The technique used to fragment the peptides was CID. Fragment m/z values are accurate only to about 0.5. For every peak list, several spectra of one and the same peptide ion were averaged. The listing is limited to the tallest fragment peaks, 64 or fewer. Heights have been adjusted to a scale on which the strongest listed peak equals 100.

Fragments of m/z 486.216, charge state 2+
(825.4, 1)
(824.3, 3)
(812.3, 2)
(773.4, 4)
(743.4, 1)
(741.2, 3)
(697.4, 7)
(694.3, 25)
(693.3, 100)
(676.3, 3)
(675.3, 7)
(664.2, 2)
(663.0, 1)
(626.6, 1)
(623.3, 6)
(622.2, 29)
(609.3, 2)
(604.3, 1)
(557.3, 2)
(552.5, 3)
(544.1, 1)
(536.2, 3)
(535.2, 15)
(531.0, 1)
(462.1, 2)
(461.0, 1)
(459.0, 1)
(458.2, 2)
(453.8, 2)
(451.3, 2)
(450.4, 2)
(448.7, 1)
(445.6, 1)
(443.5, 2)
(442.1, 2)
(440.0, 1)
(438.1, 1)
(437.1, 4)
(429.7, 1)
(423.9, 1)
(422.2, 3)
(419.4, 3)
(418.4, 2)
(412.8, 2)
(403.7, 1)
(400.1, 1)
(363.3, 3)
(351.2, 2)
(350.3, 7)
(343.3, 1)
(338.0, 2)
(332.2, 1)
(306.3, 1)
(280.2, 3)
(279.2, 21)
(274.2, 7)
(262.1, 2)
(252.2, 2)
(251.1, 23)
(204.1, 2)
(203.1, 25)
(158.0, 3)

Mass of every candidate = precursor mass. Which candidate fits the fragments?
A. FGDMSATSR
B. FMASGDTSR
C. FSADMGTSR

B - FMASGDTSR. Matched ions (b and y): 6 for A, 11 for B and 7 for C.

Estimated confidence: 0.99
What each peak is:
- 158.0: y(1)-NH3
- 251.1: a(2)
- 279.2: b(2)
- 350.3: b(3)
- 351.2: b(3) iso1
- 363.3: y(3)
- 412.8: y(8)^2
- 437.1: b(4)
- 438.1: b(4) iso1
- 535.2: y(5)
- 536.2: y(5) iso1
- 609.3: b(6)
- 622.2: y(6)
- 623.3: y(6) iso1
- 675.3: y(7)-H2O
- 693.3: y(7)
- 694.3: y(7) iso1
- 824.3: y(8)
- 825.4: y(8) iso1